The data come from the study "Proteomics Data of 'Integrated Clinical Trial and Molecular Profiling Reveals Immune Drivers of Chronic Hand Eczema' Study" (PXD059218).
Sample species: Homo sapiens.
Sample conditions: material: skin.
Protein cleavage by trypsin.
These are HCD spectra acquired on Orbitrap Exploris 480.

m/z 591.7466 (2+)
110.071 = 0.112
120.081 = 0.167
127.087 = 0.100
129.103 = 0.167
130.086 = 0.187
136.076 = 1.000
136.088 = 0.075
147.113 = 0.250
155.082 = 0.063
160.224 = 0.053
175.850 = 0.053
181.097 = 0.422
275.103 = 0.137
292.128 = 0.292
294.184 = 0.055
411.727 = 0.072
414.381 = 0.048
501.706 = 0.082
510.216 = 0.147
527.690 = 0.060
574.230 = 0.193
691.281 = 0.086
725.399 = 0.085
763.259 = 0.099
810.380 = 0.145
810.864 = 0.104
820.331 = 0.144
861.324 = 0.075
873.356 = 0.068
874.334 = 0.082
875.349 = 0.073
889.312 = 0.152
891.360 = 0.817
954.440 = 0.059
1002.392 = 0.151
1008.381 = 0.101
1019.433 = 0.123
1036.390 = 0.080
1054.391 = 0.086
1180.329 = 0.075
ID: YQAEC[+57.0215]SQFK plus a sodium ion in place of a proton (+21.982 Da), site not determined (90%)
Observed mass: 1181.479 Da
Annotation: 147.113 y(1), 294.184 y(2), 820.331 y(6), 891.360 y(7), 1019.433 y(8), 510.216 y(8)++, 292.128 b(2), 889.312 b(7), 1036.390 b(8), 129.103 y(1)-H2O, 130.086 y(1)-NH3, 873.356 y(7)-H2O, 874.334 y(7)-NH3, 1002.392 y(8)-NH3, 501.706 y(8)-NH3++, 275.103 b(2)-NH3, 861.324 a(7), 120.081 immonium F, 136.076 immonium Y